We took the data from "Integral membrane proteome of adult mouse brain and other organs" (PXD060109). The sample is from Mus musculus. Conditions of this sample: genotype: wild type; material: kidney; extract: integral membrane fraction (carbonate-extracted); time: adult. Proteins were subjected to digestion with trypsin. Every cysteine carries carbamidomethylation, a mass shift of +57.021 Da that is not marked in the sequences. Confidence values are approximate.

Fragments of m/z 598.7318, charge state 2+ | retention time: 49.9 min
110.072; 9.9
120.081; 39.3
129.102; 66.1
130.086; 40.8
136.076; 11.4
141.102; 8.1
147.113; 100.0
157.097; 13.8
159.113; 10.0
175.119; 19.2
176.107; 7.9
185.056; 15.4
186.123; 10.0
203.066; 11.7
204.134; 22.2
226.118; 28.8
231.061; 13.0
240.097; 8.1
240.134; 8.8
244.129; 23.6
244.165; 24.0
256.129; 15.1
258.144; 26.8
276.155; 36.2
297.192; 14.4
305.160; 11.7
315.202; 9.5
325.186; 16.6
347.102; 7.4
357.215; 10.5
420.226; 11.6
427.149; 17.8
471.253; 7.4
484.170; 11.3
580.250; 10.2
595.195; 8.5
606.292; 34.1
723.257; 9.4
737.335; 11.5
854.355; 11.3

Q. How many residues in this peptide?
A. The peptide has 10 residues.

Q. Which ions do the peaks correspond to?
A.
129.102 y1-H2O
130.086 y1-NH3
147.113 y1
203.066 a2
231.061 b2
347.102 int. GEC
420.226 y3
606.292 y5
737.335 y6

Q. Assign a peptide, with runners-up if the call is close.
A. DDDNMGECLK
Conf.: 99%
Alternatives: -

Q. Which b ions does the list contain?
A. b2.

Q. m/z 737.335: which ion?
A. Ion: y6. m/z: 737.335. Corresponds to the last 6 residues (MGECLK), charge 1+.